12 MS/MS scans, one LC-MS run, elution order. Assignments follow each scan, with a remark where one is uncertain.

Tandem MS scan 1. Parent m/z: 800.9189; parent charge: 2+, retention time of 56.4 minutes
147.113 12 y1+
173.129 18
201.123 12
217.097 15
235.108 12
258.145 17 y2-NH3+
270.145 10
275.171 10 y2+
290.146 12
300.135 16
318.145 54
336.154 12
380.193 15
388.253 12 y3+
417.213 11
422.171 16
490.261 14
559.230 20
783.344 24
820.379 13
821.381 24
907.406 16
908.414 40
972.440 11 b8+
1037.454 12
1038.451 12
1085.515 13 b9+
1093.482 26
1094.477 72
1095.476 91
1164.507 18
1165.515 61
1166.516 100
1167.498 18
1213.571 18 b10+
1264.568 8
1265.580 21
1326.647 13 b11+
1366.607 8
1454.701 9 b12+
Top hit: SRDLEEQNLQLQK - very likely, 90%
Bond coverage: 5 of 12

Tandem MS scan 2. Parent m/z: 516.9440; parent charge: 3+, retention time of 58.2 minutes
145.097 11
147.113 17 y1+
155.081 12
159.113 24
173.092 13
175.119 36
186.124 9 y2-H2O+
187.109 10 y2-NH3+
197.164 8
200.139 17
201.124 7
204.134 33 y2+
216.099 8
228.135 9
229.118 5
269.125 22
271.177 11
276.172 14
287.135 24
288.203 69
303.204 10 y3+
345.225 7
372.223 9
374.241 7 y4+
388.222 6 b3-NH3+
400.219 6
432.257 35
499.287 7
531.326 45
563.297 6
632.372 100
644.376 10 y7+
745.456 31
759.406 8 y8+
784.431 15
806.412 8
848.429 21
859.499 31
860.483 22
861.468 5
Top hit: KLYFHTDAAQAVGK - very likely, 90%
Bond coverage: 6 of 13 | Protein's organism: Rattus norvegicus

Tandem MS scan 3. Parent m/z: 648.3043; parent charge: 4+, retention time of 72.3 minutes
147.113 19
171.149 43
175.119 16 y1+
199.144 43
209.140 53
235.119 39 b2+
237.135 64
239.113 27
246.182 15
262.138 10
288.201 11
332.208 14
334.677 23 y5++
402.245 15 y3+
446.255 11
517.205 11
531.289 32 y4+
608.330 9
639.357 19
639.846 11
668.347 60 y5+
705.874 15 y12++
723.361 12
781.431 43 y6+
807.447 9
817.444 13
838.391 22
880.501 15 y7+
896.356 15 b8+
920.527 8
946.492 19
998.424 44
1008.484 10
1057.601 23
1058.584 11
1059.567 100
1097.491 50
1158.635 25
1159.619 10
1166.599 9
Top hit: HPEM(+15.99)ADQAHM(+15.99)PFTNAVIHEVQR - very likely, 90%
Bond coverage: 9 of 21 | Protein's organism: Rattus norvegicus

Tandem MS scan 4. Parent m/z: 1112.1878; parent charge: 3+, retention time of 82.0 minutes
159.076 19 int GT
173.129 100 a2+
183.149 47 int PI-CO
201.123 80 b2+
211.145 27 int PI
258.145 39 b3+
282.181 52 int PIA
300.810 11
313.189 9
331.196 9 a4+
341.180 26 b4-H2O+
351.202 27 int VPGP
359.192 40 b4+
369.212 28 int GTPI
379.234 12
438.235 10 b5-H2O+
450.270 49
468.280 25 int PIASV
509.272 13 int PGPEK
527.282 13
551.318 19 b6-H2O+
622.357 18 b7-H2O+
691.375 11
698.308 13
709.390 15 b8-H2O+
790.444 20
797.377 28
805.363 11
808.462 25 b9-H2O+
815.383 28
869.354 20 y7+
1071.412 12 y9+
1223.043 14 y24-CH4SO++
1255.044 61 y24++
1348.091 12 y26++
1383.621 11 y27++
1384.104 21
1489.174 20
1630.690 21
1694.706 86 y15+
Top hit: TVGTPIASVPGSTNTGTVPGPEKDSDSM(+15.99)ETEEK - very likely, 90%
Bond coverage: 9 of 32 | Protein's organism: Rattus norvegicus

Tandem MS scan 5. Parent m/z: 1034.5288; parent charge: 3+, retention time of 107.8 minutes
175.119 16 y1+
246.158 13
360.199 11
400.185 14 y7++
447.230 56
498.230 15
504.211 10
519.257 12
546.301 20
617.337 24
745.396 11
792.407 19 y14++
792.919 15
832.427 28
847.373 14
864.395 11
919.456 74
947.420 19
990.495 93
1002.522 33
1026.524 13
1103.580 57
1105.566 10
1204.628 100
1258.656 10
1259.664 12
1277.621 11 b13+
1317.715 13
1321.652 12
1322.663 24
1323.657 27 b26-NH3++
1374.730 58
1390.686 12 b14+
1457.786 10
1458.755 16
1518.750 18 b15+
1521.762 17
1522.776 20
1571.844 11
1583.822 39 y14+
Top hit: TALPHGTDNEVAALQPPLVQLHEGSSYTR - toss-up, 60%; else something unlisted - toss-up, 40%

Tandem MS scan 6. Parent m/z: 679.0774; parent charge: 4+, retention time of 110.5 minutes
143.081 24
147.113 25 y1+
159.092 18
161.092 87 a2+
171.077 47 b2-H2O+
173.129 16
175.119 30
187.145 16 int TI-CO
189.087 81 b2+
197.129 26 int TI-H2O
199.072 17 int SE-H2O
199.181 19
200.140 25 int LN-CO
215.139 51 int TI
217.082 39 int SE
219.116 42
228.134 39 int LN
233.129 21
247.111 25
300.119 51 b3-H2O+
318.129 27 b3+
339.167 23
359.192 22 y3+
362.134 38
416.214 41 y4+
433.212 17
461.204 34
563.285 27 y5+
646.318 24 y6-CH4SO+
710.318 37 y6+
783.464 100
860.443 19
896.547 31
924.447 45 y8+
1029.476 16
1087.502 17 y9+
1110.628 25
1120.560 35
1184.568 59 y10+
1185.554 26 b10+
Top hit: TSELNLDQFHDKTPYTIM(+15.99)FGPDK - near certain, 99%
Bond coverage: 11 of 22 | Protein's organism: Rattus norvegicus

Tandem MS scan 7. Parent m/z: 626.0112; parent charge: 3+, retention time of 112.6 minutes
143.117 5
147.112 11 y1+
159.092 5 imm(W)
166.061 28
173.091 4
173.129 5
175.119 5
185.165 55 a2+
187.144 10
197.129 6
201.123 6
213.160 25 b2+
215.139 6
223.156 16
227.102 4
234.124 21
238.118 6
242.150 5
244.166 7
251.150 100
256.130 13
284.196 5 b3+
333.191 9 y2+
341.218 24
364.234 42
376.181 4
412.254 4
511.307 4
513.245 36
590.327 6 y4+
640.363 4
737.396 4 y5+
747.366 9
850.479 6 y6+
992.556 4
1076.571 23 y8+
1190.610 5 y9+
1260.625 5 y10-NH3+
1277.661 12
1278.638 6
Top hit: IVATTLSNPELFKEWK - near certain, 99%
Bond coverage: 9 of 15 | Protein's organism: Rattus norvegicus

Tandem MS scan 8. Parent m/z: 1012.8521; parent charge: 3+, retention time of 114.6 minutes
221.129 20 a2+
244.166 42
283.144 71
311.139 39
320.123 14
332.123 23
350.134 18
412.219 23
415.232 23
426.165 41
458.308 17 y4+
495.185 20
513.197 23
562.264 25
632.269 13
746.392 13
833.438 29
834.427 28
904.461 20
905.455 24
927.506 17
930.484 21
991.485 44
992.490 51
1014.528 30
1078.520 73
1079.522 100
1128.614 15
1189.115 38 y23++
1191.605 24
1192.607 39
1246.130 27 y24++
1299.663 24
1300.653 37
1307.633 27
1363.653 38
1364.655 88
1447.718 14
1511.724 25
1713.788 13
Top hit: TFPTVNPTTGEVIGHVAEGDRADVDLAVR - toss-up, 60%; else something unlisted - toss-up, 40%
Apparently also in the isolation window: YFDSFGDLSSASAIM(+15.99)GNPK (2+), giving y2+ = 244.166 | b2+ = 311.139 | y4+ = 415.232 | b3+ = 426.165 | b4+ = 513.197 | y5+ = 562.264 | y7+ = 746.392 | y9+ = 904.461 | y10+ = 991.485 | y11+ = 1078.520 | y12+ = 1191.605 | y14+ = 1363.653

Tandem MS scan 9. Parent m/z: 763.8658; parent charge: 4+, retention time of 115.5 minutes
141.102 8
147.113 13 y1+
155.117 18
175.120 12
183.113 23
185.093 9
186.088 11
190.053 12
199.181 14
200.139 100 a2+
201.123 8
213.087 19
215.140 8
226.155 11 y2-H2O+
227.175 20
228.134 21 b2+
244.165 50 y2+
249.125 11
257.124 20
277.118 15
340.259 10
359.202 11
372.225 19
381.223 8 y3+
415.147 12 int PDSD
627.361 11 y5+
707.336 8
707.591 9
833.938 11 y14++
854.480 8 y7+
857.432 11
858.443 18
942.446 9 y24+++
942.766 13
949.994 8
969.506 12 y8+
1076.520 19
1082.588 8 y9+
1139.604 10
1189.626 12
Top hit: NLPDSDNEEC(+57.02)LVHGDFKLDNIVFHPK - very likely, 90%
Bond coverage: 9 of 25 | Protein's organism: Rattus norvegicus

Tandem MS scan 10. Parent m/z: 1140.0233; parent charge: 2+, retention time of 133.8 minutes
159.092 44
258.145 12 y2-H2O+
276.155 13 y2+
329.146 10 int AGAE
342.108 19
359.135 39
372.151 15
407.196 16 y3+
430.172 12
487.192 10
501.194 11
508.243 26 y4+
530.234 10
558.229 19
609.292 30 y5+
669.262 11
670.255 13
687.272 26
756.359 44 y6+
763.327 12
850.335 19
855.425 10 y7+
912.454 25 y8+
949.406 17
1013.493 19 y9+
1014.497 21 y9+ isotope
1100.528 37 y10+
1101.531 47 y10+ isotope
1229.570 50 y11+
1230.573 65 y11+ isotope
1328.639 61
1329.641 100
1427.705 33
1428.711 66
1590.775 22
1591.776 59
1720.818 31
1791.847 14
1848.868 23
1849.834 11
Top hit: RGDAGAEYVMESTGVFTTMEK - near certain, 98%
Bond coverage: 10 of 20 | Protein's organism: Rattus norvegicus

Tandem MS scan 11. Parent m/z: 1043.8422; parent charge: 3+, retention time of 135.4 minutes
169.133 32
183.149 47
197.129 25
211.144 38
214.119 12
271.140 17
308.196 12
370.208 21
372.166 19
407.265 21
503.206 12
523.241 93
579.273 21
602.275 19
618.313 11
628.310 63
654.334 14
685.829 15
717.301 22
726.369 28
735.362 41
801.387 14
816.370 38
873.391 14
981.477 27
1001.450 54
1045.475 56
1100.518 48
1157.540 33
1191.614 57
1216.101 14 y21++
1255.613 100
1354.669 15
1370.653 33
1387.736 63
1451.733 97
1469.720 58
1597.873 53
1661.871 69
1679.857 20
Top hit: ASYTYLSLGFFFDRDDVALEGVGHFFR - toss-up, 60%; else something unlisted - toss-up, 40%

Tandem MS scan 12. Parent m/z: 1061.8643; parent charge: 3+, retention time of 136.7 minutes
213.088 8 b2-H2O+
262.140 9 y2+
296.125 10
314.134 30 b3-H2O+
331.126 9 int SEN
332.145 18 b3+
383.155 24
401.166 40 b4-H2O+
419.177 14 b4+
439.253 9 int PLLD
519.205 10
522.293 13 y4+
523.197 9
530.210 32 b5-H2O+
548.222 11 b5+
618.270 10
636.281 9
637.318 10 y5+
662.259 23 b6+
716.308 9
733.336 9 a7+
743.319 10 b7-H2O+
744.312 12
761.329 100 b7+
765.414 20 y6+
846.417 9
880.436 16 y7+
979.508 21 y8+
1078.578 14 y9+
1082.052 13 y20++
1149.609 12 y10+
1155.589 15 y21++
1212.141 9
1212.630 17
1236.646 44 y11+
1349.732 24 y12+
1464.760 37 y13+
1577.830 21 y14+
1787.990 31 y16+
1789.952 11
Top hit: (+42.01)-TSTSENVLFGM(+15.99)GNPLLDISAVVDKDFLDK - near certain, 99%
Bond coverage: 20 of 28 | Protein's organism: Rattus norvegicus

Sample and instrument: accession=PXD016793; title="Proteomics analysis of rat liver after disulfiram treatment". The sample derives from Rattus norvegicus. Sample conditions: strain: Sprague-Dawley; material: liver; treatment: disulfiram; dose: 100 mg/kg body weight; medium: standard diet; time: 12 weeks. Digested with trypsin. Recorded with HCD fragmentation (instrument: Q Exactive).